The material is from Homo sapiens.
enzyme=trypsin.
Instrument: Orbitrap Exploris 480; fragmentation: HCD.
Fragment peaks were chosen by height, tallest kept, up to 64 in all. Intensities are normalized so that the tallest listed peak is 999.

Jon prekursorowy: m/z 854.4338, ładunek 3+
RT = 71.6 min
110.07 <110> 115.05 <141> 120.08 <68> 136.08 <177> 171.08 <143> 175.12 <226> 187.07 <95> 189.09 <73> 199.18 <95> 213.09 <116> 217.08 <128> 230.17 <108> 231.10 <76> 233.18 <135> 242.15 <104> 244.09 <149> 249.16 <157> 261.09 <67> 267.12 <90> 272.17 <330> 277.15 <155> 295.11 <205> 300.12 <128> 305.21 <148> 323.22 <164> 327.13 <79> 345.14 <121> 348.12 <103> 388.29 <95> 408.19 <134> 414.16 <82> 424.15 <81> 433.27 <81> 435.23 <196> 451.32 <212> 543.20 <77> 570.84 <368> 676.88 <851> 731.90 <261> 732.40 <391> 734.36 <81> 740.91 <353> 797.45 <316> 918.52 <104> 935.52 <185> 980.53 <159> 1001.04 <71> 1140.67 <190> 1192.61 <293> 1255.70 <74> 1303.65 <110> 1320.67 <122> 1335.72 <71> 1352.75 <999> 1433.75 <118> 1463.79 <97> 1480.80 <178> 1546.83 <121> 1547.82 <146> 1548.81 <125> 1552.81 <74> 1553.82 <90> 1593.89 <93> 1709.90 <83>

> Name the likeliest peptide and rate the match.
GGETSEMYLIQPDSSVK[TMTpro]PYR, probability 99%

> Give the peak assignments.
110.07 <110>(?) 115.05 <141>(b2) 120.08 <68>(?) 136.08 <177>(Imm-Y) 171.08 <143>(int. TS-H2O) 175.12 <226>(y1) 187.07 <95>(int. GE) 189.09 <73>(int. TS) 199.18 <95>(?) 213.09 <116>(int. PD) 217.08 <128>(int. SE) 230.17 <108>(?) 231.10 <76>(int. ET) 233.18 <135>(?) 242.15 <104>(int. IQ) 244.09 <149>(b3) 249.16 <157>(int. YL-CO) 261.09 <67>(int. EM) 267.12 <90>(int. MY-CO) 272.17 <330>(?) 277.15 <155>(int. YL) 295.11 <205>(int. MY) 300.12 <128>(int. PDS) 305.21 <148>(intact tag) 323.22 <164>(?) 327.13 <79>(b4-H2O) 345.14 <121>(b4) 348.12 <103>(int. SEM) 388.29 <95>(?) 408.19 <134>(int. MYL) 414.16 <82>(b5-H2O) 424.15 <81>(int. EMY) 433.27 <81>(?) 435.23 <196>(y3) 451.32 <212>(?) 543.20 <77>(b6-H2O) 570.84 <368>(y7++) 676.88 <851>(y9++) 731.90 <261>(y10-H2O++) 732.40 <391>(y10-NH3++) 734.36 <81>(?) 740.91 <353>(y10++) 797.45 <316>(y11++) 918.52 <104>(int. PDSSVK[TMTpro]) 935.52 <185>(y13++) 980.53 <159>(?) 1001.04 <71>(y14++) 1140.67 <190>(y7) 1192.61 <293>(?) 1255.70 <74>(y8) 1303.65 <110>(?) 1320.67 <122>(?) 1335.72 <71>(y9-NH3) 1352.75 <999>(y9) 1433.75 <118>(?) 1463.79 <97>(y10-NH3) 1480.80 <178>(y10) 1546.83 <121>(?) 1547.82 <146>(?) 1548.81 <125>(?) 1552.81 <74>(?) 1553.82 <90>(?) 1593.89 <93>(y11) 1709.90 <83>(?)

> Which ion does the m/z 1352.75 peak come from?
m/z 1352.75 is due to y9, that is, the last 9 residues (PDSSVKPYR), charge 1+.

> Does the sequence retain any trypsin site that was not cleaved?
No site was missed.